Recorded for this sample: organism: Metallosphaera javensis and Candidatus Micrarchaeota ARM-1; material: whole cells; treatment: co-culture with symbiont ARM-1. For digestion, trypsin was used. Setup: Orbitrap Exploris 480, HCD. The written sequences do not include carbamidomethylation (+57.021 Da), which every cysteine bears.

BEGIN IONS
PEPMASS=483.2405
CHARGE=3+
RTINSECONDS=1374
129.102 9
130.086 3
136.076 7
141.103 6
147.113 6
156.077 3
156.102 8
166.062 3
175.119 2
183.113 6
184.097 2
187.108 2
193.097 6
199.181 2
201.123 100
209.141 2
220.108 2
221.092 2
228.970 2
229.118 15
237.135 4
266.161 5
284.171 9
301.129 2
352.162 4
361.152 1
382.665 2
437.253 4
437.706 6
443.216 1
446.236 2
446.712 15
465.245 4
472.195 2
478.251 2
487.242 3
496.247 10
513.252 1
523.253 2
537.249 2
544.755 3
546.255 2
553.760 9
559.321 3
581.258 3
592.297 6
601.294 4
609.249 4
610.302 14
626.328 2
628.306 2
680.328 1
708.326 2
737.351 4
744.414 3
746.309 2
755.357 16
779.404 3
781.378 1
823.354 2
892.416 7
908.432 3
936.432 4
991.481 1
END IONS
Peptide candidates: {"DIIDVHYNGHHK": "very strong"}
Mods: none
Molecular formula: C64H94N20O19
Theoretical neutral mass: 1446.7004 Da
Share of listed intensity explained: 70%
Bond coverage: 9 of 11
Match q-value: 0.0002
Precursor neutral mass: 1446.700 Da
Stretches of unproven order: D1-I2, G9-H10
Labelled peaks: y1-H2O = 129.10; y1-NH3 = 130.09; immonium Y = 136.08; y1 = 147.11; a2 = 201.12; internal VH-CO = 209.14; b2 = 229.12; internal VH = 237.14; y2-H2O = 266.16; y2 = 284.17; internal HY = 301.13; internal DVH = 352.16; y7^2 = 446.71; internal IDVH = 465.25; internal HYNG = 472.20; y4 = 478.25; y8^2 = 496.25; y9-H2O^2 = 544.76; y9^2 = 553.76; y5 = 592.30; y10-H2O^2 = 601.29; y10^2 = 610.30; y6 = 755.36; y7 = 892.42; y8 = 991.48